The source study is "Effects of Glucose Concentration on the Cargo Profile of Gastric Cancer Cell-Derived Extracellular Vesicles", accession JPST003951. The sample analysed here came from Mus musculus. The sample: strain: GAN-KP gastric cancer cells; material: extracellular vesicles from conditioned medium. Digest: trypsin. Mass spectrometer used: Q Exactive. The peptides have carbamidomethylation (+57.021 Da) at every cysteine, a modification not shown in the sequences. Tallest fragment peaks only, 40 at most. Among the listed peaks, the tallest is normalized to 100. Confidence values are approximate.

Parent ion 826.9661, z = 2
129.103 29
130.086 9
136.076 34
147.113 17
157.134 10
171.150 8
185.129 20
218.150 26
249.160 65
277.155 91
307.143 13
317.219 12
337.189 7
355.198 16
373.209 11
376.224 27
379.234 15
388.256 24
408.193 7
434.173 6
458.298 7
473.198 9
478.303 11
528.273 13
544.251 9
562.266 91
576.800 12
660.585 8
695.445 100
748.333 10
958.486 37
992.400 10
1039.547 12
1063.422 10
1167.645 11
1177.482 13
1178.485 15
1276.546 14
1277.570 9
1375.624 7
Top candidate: IASTLKDNDPPIAVAK, probability 99%
Modified residues: none; Elemental formula: C73H125N19O24; Calculated mass: 1651.9145 Da; Bond coverage: 11 of 15; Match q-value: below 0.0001; Species: Mus musculus; Observed mass: 1651.918 Da
Ion assignments: y1-H2O at 129.10 | y1-NH3 at 130.09 | y1 at 147.11 | a2 at 157.13 | b2 at 185.13 | y2 at 218.15 | y3 at 317.22 | b4-H2O at 355.20 | b4 at 373.21 | int PPIA at 379.23 | y4 at 388.26 | int KDND at 473.20 | int PPIAV at 478.30 | b10^2 at 528.27 | b11^2 at 576.80 | y7 at 695.45 | b9 at 958.49 | y10 at 1039.55 | y11 at 1167.65